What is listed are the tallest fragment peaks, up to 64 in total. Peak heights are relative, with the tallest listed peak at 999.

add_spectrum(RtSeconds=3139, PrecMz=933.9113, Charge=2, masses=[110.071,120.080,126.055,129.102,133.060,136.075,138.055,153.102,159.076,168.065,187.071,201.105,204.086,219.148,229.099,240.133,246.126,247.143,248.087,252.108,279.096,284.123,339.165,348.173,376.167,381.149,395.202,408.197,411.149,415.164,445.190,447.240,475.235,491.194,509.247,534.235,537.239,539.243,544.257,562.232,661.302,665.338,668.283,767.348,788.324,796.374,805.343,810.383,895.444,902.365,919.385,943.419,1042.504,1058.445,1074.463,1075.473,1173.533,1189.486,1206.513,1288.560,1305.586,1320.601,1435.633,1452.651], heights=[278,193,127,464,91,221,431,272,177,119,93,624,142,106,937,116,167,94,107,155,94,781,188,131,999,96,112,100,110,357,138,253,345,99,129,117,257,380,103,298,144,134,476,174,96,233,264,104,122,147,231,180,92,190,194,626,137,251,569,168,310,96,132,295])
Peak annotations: 133.060 -> y1 +N; 248.087 -> y2 +D; 411.149 -> y3 +Y; 539.243 -> y4 +K; 668.283 -> y5 +E; 805.343 -> y6 +H; 919.385 -> y7 +N; 1075.473 -> y9 +GV; 1206.513 -> y10 +M; 1305.586 -> y11 +V; 1452.651 -> y12 +F; 187.071 -> b2 +DA; 284.123 -> b3 +P; 415.164 -> b4 +M; 562.232 -> b5 +F; 661.302 -> b6 +V; 788.324 -> y6-NH3; 902.365 -> y7-NH3; 1058.445 -> y9-NH3; 1189.486 -> y10-NH3; 1288.560 -> y11-NH3; 1435.633 -> y12-NH3; 159.076 -> a2; 534.235 -> a5; 201.105 -> int. PM-CO; 219.148 -> int. FV-CO; 229.099 -> int. PM; 247.143 -> int. FV; 252.108 -> int. NH; 279.096 -> int. YD; 376.167 -> int. PMF; 381.149 -> int. NHE; 395.202 -> int. HEK; 408.197 -> int. GVNH; 475.235 -> int. PMFV; 509.247 -> int. NHEK; 110.071 -> imm. H; 120.080 -> imm. F; 136.075 -> imm. Y
Ranking:
#1 DAPMFVMGVNHEKYDN [very high, 99%]
Matched intensity: 71%; Bonds covered: 13 of 15; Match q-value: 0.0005; Taxon: Homo sapiens; Neutral mass: 1865.808 Da; Order not shown by the fragments: D1-A2, G8-V9

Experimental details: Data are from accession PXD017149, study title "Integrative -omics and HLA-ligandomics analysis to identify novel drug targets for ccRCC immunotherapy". This sample is of Homo sapiens origin. Recorded for this sample: material: tumor tissue; clinical group: clear cell renal cell carcinoma; extract: HLA class II peptides (Tü39 and L243 immunoprecipitation). Digestion protocol: none (no protease). Peptides were fragmented with HCD and the spectra were recorded on LTQ Orbitrap.